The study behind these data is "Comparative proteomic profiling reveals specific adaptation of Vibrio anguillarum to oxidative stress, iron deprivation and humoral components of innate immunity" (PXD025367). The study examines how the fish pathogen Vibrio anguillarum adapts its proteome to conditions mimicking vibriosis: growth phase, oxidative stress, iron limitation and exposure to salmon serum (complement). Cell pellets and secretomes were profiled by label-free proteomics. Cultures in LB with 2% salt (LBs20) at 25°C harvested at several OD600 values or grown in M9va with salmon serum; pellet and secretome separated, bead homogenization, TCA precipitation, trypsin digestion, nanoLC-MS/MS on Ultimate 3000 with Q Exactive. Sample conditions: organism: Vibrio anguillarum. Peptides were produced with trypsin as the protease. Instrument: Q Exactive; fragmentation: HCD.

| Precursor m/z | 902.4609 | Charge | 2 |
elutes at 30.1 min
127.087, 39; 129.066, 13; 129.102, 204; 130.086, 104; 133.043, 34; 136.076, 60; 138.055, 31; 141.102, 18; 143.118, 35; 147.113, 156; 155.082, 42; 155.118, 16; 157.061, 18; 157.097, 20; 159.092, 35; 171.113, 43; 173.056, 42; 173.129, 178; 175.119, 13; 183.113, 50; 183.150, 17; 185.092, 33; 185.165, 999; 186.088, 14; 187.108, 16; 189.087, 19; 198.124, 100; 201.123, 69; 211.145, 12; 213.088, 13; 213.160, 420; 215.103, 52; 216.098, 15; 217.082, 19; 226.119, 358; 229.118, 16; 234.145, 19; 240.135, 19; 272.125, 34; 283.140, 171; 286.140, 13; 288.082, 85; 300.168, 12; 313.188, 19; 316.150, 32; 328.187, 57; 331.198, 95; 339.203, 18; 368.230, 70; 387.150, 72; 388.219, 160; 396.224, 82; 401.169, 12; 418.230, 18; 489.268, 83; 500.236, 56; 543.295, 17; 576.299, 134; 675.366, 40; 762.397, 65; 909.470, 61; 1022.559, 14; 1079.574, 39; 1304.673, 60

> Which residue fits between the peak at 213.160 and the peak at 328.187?
Gap 115.027: aspartate (D), residue mass 115.027.

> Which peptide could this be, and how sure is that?
IVDGDPQGLFSVSTGPSK, 99%

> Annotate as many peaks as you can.
int GP-CO at 127.09, y1-H2O at 129.10, y1-NH3 at 130.09, int GL-CO at 143.12, y1 at 147.11, int GP at 155.08, int PS-CO at 157.10, int GL at 171.11, int DG at 173.06, int PS at 185.09, a2 at 185.17, int QG at 186.09, int SV at 187.11, int ST at 189.09, int PQ-CO at 198.12, int DP at 213.09, b2 at 213.16, int VD at 215.10, int PQ at 226.12, y2 at 234.15, int VDG at 272.13, int PQG at 283.14, int DGD at 288.08, y3-H2O at 313.19, b3 at 328.19, y3 at 331.20, int VDGD at 387.15, y4 at 388.22, int PQGL at 396.22, y5 at 489.27, b5 at 500.24, int PQGLF at 543.30, y6 at 576.30, y7 at 675.37, y8 at 762.40, y9 at 909.47, y10 at 1022.56, y11 at 1079.57, y13 at 1304.67